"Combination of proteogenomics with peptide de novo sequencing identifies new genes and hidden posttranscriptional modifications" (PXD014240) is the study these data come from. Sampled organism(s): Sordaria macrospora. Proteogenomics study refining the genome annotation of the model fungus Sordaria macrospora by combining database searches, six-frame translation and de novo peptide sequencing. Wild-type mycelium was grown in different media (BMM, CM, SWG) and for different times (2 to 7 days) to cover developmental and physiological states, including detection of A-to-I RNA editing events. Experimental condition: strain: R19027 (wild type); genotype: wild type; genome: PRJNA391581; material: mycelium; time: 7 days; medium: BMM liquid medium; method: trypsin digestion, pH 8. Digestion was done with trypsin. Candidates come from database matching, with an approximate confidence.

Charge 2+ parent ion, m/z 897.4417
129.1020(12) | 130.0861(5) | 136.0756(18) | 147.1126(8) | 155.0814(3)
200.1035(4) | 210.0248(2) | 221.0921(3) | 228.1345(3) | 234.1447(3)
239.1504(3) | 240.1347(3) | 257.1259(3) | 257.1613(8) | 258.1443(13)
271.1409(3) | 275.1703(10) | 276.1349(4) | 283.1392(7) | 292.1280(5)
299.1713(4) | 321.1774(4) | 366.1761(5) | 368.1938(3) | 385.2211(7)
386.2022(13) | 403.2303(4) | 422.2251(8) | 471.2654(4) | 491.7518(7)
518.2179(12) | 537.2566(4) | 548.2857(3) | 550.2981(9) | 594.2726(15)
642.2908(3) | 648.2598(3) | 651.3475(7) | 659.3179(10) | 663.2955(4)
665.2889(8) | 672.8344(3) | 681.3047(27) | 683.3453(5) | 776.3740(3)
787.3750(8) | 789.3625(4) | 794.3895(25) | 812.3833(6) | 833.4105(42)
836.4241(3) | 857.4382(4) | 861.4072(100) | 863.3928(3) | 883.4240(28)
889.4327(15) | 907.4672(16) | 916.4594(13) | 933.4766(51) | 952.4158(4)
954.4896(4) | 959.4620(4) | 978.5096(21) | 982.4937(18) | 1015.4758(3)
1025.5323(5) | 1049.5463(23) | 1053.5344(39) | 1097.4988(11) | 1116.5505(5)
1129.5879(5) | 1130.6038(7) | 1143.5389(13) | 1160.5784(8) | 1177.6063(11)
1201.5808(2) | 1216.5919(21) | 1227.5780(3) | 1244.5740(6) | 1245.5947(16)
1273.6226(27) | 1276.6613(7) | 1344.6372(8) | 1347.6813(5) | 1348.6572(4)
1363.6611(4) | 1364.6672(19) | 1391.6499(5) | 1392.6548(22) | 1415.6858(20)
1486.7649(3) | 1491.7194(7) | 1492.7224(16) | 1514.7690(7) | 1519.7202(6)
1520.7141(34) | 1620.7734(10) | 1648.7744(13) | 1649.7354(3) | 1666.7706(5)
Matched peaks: y1 at 147.1126, y2 at 275.1703, y3 at 403.2303, y4 at 550.2981, y5 at 651.3475, y7 at 836.4241, y8 at 933.4766, y10 at 1129.5879, y11 at 1276.6613, b4 at 518.2179, b5 at 665.2889, b7 at 861.4072, b9 at 1015.4758, b10 at 1143.5389, b11 at 1244.5740, b12 at 1391.6499, b13 at 1519.7202, y1-H2O at 129.1020, y1-NH3 at 130.0861, y2-H2O at 257.1613, y2-NH3 at 258.1443, y3-H2O at 385.2211, y3-NH3 at 386.2022, y8-NH3 at 916.4594, b5-NH3 at 648.2598, b11-NH3 at 1227.5780, a7 at 833.4105, a11 at 1216.5919, a12 at 1363.6611, a13 at 1491.7194, int. PGQ at 283.1392, int. PGQTFQ at 659.3179
Ranking:
- C(+39.99)AFRFPVPGQTFQQK (0.70)
Neutral mass: 1792.869 Da